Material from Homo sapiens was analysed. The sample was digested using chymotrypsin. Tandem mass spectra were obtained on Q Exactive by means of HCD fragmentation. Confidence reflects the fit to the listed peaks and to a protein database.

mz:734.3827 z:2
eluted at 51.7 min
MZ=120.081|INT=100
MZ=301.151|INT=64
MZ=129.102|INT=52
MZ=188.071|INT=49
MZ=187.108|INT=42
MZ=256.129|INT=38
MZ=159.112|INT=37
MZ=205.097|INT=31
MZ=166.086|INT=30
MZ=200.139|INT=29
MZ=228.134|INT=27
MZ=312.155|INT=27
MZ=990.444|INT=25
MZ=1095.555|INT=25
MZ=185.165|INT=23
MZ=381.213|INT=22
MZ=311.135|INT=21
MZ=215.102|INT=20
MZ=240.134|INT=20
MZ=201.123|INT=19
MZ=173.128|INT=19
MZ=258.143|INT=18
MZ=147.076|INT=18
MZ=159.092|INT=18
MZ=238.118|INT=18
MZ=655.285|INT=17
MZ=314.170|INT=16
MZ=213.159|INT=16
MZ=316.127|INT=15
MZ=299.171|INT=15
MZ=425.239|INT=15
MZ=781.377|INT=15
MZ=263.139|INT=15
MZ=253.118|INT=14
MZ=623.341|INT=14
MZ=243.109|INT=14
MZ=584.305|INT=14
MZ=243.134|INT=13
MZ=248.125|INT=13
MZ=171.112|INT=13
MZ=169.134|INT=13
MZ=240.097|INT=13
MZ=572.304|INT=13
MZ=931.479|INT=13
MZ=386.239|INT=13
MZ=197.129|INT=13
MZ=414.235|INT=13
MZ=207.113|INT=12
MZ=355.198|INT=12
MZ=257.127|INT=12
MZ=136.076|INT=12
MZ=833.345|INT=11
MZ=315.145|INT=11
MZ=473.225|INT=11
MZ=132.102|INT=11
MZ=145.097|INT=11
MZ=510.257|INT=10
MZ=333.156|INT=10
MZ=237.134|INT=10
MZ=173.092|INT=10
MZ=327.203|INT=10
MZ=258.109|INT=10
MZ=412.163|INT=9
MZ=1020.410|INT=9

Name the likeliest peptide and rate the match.
ATTVTEEILEKSF, high

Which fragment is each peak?
120.08 imm F; 256.13 b3-H2O; 166.09 y1; 1095.56 y9; 381.21 y3; 253.12 y2; 623.34 y5; 355.20 b4-H2O; 473.23 TEEI internal; 145.10 a2; 510.26 y4; 173.09 b2

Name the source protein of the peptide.
Heterogeneous nuclear ribonucleoprotein R (HNRNPR, O43390), residues 349 to 361.

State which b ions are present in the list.
b2.

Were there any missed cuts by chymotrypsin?
It contains 1, located after L9.

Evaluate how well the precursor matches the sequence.
Theory gives m/z 734.3825; the error is then +0.3 ppm.